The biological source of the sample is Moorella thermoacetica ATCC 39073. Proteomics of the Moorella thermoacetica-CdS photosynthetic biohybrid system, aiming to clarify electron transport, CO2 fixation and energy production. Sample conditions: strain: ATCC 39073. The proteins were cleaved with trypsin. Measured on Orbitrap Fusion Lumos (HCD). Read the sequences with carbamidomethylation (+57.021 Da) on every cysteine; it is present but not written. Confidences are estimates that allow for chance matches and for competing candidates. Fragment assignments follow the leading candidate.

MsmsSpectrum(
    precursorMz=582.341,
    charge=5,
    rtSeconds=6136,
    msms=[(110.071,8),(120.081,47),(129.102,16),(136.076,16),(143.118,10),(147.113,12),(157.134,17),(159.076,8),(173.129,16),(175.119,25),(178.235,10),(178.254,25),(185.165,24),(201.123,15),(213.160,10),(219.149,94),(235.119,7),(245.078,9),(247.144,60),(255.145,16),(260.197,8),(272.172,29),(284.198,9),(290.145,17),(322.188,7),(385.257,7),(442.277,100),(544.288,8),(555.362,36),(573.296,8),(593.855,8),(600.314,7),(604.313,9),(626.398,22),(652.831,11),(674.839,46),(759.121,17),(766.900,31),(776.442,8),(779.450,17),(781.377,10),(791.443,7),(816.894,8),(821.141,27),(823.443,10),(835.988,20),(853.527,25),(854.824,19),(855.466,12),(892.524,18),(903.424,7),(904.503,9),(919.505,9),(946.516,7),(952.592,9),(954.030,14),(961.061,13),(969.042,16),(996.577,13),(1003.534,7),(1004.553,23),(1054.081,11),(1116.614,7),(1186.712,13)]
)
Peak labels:
| m/z | ion |
|---|---|
| 110.071 | imm. H |
| 120.081 | imm. F |
| 159.076 | internal TG |
| 173.129 | internal VT-CO |
| 175.119 | y1 |
| 201.123 | internal VT |
| 219.149 | a2 |
| 235.119 | internal PH |
| 247.144 | b2 |
| 255.145 | y2-NH3 |
| 272.172 | y2 |
| 284.198 | internal GLI |
| 322.188 | internal IAH |
| 385.257 | y3 |
| 442.277 | y4 |
| 555.362 | y5 |
| 593.855 | y12^2+ |
| 626.398 | y6 |
| 759.121 | y23^3+ |
| 779.450 | y16^2+ |
| 821.141 | y25^3+ |
| 835.988 | y17^2+ |
| 853.527 | y9 |
| 854.824 | y26^3+ |
| 892.524 | y18^2+ |
| 952.592 | y10 |
| 961.061 | y19^2+ |
| 996.577 | y20^2+ |
| 1186.712 | y12 |
Best hit: VFVTGEGLIAHLLGGEKPHVGAVALGIPR (prob. 0.99)
Calculated monoisotopic mass: 2906.6494 Da; Matched intensity: 61%; Bonds covered: 18 of 28; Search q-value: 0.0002; Observed mass: 2906.669 Da